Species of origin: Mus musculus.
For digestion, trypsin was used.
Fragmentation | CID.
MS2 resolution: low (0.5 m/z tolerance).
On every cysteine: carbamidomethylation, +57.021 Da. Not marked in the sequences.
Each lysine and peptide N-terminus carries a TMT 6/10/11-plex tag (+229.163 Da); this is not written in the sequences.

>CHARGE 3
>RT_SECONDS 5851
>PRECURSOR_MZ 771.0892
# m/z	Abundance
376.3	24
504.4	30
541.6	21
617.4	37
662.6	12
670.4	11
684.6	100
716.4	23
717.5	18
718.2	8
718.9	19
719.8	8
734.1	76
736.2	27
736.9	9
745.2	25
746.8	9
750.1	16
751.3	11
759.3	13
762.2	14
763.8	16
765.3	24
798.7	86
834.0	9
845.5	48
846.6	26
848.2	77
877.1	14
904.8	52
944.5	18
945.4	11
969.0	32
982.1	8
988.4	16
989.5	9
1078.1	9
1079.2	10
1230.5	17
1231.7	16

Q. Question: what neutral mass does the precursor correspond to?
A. Multiplying (m/z − 1.00728) by 3 gives a neutral mass of 2310.246 Da.

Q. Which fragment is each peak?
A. y1 +K (376.3); y2 +Q (504.4); y3 +L (617.4); y4 +V (716.4); y5 +E (845.5); y6 +V (944.5); y9(2+) +LEH (662.6); b5 (745.2); b7 +QD (988.4); b9 +LE (1230.5); b10(2+) +H (684.6); b11(2+) +V (734.1); b12(2+) +E (798.7); b13(2+) +V (848.2); b14(2+) +L (904.8); b15(2+) +Q (969.0); prec-18(3+) (765.3); y5 M+1 (846.6); y6 M+1 (945.4); b7 M+1 (989.5); b9 M+1 (1231.7)

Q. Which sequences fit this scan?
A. SEELGQDLEHVEVLQK, probability 99%